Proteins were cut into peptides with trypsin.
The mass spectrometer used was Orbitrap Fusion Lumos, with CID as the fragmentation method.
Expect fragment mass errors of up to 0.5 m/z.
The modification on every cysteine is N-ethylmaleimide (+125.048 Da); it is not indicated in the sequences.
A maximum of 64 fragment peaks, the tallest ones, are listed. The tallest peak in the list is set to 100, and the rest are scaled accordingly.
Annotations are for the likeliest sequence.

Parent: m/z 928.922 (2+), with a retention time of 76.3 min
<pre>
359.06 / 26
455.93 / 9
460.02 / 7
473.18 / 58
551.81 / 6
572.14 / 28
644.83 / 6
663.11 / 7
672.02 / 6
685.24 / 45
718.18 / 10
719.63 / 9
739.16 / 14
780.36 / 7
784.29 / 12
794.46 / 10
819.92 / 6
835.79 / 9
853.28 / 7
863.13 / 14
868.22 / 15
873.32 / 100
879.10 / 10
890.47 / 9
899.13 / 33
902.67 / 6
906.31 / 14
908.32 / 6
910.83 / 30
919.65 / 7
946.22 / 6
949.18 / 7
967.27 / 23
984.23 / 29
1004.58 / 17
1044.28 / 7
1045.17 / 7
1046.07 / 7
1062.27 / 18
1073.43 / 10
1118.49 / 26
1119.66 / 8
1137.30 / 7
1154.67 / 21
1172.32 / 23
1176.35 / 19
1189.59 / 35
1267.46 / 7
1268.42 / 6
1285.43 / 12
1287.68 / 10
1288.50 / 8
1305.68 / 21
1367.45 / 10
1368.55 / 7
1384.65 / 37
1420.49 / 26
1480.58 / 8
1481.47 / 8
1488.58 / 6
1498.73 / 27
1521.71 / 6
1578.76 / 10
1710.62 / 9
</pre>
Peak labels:
m/z 359.06: y3
m/z 473.18: y4
m/z 572.14: y5
m/z 685.24: y6
m/z 784.29: y7
m/z 899.13: y8
m/z 1062.27: y9
m/z 1176.35: y10
m/z 1305.68: y11
m/z 1420.49: y12
m/z 1521.71: y13
m/z 1578.76: y14
m/z 1073.43: b9
m/z 1172.32: b10
m/z 1285.43: b11
m/z 1384.65: b12
m/z 1498.73: b13
m/z 1710.62: b15
m/z 1044.28: y9-18
m/z 663.11: b6-18
m/z 1267.46: b11-18
m/z 1367.45: b12-17
m/z 1480.58: b13-18
m/z 1481.47: b13-17
m/z 919.65: parent-18^2
m/z 1368.55: b12-17 isotope
Interpretation: MFGTDENYDVIVNPDK
Estimated confidence: almost certain, 99%
Other possibilities: none in contention
Modified residues: none; Formula: C81H121N19O29S; Bonds covered: 13 of 15